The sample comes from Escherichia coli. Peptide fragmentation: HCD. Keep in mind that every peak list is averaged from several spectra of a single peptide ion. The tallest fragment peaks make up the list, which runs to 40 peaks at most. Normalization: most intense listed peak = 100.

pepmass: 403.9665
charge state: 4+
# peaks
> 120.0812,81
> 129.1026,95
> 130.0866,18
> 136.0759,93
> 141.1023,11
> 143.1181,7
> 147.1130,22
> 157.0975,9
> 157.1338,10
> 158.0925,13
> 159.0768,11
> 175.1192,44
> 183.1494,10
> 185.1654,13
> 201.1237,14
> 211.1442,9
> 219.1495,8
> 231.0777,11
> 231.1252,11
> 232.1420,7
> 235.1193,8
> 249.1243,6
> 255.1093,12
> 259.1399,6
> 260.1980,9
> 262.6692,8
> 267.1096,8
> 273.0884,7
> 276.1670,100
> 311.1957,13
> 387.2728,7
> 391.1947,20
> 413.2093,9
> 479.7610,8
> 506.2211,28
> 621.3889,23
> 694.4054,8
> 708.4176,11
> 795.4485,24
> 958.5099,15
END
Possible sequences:
1. AKHPLFVTNVDDTR (very likely, 90%)
Mods: none
Chemical formula: C71H113N21O22
Monoisotopic mass: 1611.8369 Da
Bonds covered: 5 of 13
Source protein: NADH-quinone oxidoreductase subunit G (nuoG, P33602)
Protein positions: 425-438
Protein's organism: Escherichia coli
Residues the ladder does not order: A1-F6, V7-V10
Assignments: 175.1192 -> y1+, 276.1670 -> y2+, 391.1947 -> y3+, 506.2211 -> y4+, 694.4054 -> b6+, 232.1420 -> b6+++, 158.0925 -> y1-NH3+, 259.1399 -> y2-NH3+, 120.0812 -> imm(F)